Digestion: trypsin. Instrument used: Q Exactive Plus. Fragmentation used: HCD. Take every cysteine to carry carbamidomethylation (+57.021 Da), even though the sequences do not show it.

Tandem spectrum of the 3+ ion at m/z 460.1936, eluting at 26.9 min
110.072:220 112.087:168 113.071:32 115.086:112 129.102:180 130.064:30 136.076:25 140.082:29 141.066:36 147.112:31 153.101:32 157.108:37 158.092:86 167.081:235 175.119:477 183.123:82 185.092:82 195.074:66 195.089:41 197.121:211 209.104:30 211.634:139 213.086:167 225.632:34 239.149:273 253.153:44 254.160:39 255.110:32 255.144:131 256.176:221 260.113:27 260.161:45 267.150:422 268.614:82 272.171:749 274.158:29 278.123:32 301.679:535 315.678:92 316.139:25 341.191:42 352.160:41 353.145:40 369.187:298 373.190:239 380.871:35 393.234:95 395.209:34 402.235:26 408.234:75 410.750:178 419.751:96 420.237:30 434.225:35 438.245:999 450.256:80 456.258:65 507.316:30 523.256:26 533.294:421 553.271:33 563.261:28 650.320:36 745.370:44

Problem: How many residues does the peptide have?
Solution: 11 residues.

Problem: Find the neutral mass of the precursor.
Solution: Evaluating 3 × (m/z − 1.00728) gives 1377.559 Da.

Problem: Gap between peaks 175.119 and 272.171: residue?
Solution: It works out to 97.052, which fits proline (P) (residue mass 97.053).

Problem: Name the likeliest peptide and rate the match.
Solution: VRHGT(+79.97)PDPS(+79.97)PR (confident, 99%)

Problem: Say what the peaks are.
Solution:
ion	m/z
H immonium	110.072
R-NH3 immonium	112.087
y1-H2O	157.108
y1-NH3	158.092
y1	175.119
internal PD-CO	185.092
internal HG	195.089
b3²⁺	197.121
internal PD	213.086
b4²⁺	225.632
b2-NH3	239.149
y2-H2O	254.160
y2-NH3	255.144
b2	256.176
b5-H3PO4²⁺	267.150
y4²⁺	268.614
y2	272.171
b6-H3PO4²⁺	315.678
b5²⁺	316.139
y3-H3PO4	341.191
b7-H3PO4²⁺	373.190
b3	393.234
y4-H3PO4	438.245
b4	450.256
b5-H3PO4	533.294
y5-H3PO4	553.271
y6-H3PO4	650.320
b7-H3PO4	745.370

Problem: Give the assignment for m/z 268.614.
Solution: The m/z 268.614 peak is y4²⁺, meaning the last 4 residues (PSPR), charge 2+.